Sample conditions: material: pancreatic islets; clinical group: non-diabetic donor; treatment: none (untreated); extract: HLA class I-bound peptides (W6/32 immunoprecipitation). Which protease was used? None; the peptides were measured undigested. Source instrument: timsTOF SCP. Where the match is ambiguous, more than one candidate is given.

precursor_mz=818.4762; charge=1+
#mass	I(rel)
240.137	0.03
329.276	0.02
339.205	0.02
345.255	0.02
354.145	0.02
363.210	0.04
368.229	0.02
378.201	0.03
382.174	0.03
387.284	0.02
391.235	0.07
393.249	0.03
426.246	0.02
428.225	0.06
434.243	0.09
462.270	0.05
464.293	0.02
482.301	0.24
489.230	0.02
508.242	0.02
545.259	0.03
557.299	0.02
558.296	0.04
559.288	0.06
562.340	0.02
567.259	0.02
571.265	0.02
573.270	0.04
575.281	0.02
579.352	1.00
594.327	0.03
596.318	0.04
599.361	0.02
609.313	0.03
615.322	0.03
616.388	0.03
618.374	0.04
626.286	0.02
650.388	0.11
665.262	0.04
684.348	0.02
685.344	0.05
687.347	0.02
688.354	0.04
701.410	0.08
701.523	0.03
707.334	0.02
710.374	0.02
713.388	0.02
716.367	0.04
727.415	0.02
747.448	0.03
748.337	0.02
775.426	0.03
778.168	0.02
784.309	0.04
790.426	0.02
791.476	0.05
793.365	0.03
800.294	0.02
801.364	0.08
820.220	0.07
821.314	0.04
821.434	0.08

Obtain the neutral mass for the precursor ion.
Applying (m/z − 1.00728) × 1 yields 817.469 Da.

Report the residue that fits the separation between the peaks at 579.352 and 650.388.
The two peaks differ by 71.036; this matches alanine (A), residue mass 71.037.

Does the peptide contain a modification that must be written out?
The answer is no.

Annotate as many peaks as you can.
- y5, 482.30
- y6, 579.35
- y7, 650.39
- y8, 747.45
- b3, 240.14
- b5, 434.24
- b8, 701.41
- internal PAPP, 363.21
- internal PPPV, 391.24
- internal PPPVA, 462.27

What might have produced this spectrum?
#1 APAPPPVAV [98%]

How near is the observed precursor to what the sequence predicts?
The theoretical value, m/z 818.4771, yields a relative error of -1.1 ppm.

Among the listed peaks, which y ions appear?
y5, y6, y7 and y8.